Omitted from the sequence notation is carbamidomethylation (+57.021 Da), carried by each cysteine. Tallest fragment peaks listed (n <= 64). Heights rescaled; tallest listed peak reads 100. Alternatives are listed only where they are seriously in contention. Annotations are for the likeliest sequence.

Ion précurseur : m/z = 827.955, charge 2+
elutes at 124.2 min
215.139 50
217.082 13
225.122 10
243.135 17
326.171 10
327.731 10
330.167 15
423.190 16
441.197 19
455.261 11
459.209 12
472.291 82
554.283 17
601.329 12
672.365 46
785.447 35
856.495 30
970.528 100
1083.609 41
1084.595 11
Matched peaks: 472.291 y4 | 601.329 y5 +E | 672.365 y6 +A | 785.447 y7 +L | 856.495 y8 +A | 970.528 y9 +N | 1083.609 y10 +I | 243.135 b2 +EL | 459.209 b4 +TD | 455.261 y4-NH3 | 225.122 b2-H2O | 326.171 b3-H2O | 441.197 b4-H2O | 554.283 b5-H2O | 215.139 a2 | 217.082 internal TD | 330.167 internal LTD
Call: ELTDLINALAEPLSR 99%
Modified residues: none; Calculated mass: 1653.8938 Da; Cleavages seen: 9 of 14; Neutral mass: 1653.895 Da; Order not shown by the fragments: E1-L2, T3-D4, P12-R15

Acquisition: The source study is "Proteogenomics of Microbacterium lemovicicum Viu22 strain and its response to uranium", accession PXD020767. This sample is of Microbacterium sp. LEw-1055 origin. The proteins underwent trypsin digestion. Acquisition instrument: Q Exactive HF.